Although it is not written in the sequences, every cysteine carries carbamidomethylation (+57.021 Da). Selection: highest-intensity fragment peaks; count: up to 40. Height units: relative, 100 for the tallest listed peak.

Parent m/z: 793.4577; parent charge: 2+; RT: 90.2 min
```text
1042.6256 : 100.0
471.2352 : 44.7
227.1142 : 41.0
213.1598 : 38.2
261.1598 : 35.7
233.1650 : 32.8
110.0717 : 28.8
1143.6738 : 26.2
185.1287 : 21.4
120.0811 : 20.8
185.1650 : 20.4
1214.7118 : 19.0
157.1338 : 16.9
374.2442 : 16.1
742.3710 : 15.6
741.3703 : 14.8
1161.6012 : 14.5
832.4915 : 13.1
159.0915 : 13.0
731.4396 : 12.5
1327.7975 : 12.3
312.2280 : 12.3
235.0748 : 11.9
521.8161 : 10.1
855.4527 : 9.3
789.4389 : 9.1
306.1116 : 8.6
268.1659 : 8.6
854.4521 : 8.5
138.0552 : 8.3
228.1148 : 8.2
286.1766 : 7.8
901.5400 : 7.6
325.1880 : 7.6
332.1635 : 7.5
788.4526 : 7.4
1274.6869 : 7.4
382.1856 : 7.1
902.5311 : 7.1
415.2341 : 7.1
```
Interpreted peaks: [(789.4389, "y7"), (902.5311, "y8"), (1161.6012, "y11"), (1274.6869, "y12"), (213.1598, "b2"), (312.2280, "b3"), (185.1650, "a2")]
Match: VLVLGDSITEELLGK (very likely, 90%)
Theoretical neutral mass: 1584.8974 Da | Mass error: +2.1 ppm | Matched intensity: 15% | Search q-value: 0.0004 | From protein: Lipolytic enzyme, G-D-S-L (Esi_0061_0125, D8LR17) | Position in protein: 138-152 | Protein's organism: Ectocarpus siliculosus
Looks chimeric with: LAM[Oxidation]SAIGGLIHQSLLLGGGVPFHA/3 at m/z 792.44, with b2 185.1287, y2 227.1142, b3 332.1635, y4 471.2352, y8 741.3703, y9 854.4521

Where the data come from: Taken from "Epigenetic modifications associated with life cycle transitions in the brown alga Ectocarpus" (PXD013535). Sampled organism(s): Ectocarpus siliculosus. The sample: strain: Ec32; material: histones from isolated nuclei; extract: acid-extracted histones, SDS-PAGE gel band, protease digest. Peptides were produced with trypsin as the protease. For these measurements the instrument was Q Exactive HF-X and fragmentation was done by HCD.